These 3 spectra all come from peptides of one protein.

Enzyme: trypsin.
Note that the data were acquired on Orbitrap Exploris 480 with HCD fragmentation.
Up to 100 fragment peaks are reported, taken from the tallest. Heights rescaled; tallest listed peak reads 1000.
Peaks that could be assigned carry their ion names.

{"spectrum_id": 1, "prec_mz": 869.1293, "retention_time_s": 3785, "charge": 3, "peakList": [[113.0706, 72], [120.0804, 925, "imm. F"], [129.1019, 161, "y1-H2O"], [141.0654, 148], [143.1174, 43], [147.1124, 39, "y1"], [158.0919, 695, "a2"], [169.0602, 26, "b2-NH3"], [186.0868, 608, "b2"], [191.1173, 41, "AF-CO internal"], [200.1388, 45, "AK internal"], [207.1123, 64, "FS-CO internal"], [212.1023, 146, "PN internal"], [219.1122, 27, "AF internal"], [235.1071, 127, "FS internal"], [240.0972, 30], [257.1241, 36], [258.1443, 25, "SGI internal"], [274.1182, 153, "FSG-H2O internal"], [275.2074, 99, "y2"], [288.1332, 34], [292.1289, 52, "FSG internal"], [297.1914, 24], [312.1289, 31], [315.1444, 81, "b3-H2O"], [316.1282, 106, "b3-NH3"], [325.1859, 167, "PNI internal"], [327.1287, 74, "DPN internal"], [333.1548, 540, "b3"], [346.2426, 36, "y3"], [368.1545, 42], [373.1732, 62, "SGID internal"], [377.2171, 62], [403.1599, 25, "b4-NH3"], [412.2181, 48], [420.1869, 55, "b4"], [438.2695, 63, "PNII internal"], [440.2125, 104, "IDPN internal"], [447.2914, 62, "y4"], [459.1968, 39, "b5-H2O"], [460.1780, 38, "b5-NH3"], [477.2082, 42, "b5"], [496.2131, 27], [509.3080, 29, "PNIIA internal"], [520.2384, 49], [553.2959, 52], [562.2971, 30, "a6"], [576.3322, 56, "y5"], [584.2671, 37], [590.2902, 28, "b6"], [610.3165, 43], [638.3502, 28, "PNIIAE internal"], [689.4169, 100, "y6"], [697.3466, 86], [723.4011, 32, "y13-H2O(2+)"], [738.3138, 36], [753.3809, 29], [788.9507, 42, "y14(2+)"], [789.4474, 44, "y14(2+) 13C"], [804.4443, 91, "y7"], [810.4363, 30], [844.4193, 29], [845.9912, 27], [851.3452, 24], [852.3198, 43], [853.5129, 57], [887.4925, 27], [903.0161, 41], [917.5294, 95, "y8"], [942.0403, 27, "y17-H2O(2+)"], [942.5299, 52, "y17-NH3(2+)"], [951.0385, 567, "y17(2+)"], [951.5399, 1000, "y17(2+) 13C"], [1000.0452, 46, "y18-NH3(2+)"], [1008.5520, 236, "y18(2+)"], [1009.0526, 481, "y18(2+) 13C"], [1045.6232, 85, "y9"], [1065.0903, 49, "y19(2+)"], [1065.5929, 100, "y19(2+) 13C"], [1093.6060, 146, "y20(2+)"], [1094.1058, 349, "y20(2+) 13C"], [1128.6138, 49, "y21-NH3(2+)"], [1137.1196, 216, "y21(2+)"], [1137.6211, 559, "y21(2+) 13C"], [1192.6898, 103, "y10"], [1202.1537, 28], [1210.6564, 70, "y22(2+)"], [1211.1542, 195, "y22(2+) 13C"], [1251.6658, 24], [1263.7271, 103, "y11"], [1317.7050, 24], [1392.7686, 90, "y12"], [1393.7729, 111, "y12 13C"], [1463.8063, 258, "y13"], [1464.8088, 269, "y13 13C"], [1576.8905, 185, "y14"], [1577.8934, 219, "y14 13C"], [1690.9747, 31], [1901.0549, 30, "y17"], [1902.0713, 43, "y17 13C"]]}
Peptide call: NAFSGIDPNIIAEAFKIDIETAKK - 0.99

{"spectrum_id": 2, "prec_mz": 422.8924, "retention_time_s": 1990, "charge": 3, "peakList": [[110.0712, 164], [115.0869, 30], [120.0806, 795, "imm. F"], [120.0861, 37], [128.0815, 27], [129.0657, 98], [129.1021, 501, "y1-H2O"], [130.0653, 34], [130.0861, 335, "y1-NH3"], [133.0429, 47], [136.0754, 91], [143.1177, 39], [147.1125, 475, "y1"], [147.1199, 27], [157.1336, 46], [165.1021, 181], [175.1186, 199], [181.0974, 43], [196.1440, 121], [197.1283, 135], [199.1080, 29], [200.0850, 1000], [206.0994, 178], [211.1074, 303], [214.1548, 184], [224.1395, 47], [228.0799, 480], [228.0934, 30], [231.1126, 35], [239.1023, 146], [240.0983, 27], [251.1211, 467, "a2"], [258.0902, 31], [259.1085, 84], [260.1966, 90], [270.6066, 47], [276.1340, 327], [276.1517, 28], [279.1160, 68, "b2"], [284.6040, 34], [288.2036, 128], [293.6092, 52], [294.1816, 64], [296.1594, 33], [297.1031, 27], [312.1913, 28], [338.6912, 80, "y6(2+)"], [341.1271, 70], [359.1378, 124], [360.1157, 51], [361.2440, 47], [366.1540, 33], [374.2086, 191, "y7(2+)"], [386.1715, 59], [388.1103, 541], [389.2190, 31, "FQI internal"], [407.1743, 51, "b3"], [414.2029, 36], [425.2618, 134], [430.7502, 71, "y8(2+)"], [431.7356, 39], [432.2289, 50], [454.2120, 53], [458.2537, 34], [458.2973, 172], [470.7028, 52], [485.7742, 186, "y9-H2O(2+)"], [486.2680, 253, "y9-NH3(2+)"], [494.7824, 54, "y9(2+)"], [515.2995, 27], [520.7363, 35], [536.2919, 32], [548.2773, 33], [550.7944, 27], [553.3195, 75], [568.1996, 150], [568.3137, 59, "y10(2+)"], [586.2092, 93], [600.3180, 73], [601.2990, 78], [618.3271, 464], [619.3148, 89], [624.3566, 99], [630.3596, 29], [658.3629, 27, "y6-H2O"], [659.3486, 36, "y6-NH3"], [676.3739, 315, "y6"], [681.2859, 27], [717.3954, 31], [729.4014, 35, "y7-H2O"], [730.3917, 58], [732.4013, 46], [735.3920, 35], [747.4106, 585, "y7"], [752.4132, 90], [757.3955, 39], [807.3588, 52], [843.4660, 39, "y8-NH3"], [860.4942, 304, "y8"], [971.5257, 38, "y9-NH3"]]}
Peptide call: MFQIAGSRTQK - 0.99

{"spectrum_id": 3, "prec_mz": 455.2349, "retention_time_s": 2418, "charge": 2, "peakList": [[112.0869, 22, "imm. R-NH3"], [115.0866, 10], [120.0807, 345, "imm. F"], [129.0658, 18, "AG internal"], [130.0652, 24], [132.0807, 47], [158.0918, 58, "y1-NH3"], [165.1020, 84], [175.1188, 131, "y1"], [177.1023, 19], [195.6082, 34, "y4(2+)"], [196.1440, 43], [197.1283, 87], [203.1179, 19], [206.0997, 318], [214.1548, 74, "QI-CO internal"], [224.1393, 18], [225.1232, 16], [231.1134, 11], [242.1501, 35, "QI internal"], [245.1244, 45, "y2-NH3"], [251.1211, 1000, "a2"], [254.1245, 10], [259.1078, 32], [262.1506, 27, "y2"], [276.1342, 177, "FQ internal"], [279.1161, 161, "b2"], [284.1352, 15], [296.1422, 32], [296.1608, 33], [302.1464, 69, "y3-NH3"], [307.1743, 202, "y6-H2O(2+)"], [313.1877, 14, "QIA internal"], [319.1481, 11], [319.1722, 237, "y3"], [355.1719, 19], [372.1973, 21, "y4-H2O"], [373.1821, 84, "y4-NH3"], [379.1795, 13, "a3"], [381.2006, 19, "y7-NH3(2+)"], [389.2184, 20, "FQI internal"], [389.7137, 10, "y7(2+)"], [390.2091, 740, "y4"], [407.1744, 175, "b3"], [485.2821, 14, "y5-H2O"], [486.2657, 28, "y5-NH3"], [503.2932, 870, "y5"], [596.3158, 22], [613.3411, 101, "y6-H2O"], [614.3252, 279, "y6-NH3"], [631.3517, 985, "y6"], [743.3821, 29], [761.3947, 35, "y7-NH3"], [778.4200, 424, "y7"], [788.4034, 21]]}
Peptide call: MFQIAGSR - 0.99

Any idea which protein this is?
11S globulin (BnaC08g43570D, A0A078FAN5, Brassica napus).

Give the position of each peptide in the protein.
MFQIAGSR (186-193), MFQIAGSRTQK (186-196), NAFSGIDPNIIAEAFKIDIETAKK (209-232).

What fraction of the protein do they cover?
Coverage: 35 of 446 residues, 8%.